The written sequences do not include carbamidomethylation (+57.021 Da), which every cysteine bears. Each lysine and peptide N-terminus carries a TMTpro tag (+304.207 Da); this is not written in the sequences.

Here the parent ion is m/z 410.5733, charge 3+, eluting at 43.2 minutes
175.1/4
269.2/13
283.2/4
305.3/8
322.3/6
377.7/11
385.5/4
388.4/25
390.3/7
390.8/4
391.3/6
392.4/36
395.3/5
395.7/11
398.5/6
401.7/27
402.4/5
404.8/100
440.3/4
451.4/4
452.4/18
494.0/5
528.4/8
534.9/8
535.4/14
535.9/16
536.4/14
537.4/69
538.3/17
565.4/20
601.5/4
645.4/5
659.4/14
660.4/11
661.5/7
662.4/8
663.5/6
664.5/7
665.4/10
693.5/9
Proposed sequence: FLQPHQR (confident, 98%)
PTMs: only the fixed ones; Formula: C50[13C]7H89N15[15N]2O13; Monoisotopic mass: 1228.7001 Da; Error: -1.7 ppm; Backbone bonds with an ion: 5 of 6; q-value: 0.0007; Taxon: Homo sapiens; Stretches of unproven order: H5-Q6
Peaks accounted for: 175.1 -> y1+ | 440.3 -> y3+ | 537.4 -> y4+ | 269.2 -> y4++ | 665.4 -> y5+ | 452.4 -> b1+ | 565.4 -> b2+ | 693.5 -> b3+ | 395.7 -> b4++ | 528.4 -> b6++ | 404.8 -> prec-H2O+++ | 538.3 -> y4+ isotope

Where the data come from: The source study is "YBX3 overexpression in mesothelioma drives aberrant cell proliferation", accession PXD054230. Biological source: Homo sapiens. The study examines changes in RNA-binding proteins in malignant pleural mesothelioma using orthogonal organic phase separation (OOPS). Interfaces (RNA-bound proteins) and inputs (total proteome) of three patient-derived mesothelioma cell lines and healthy primary control cells grown under standard conditions were TMT-multiplexed and analysed, with each deposited result covering all cell lines. Conditions of this sample: material: cultured cells; extract: OOPS interface (RNA-bound proteins); mixed conditions: mesothelioma patient-derived cell lines 7T, 8T, 13T and healthy primary control cells. Enzyme: trypsin. Run on Orbitrap Fusion Lumos, fragmented with CID. Low-resolution MS/MS; allow 0.5 m/z on fragment masses.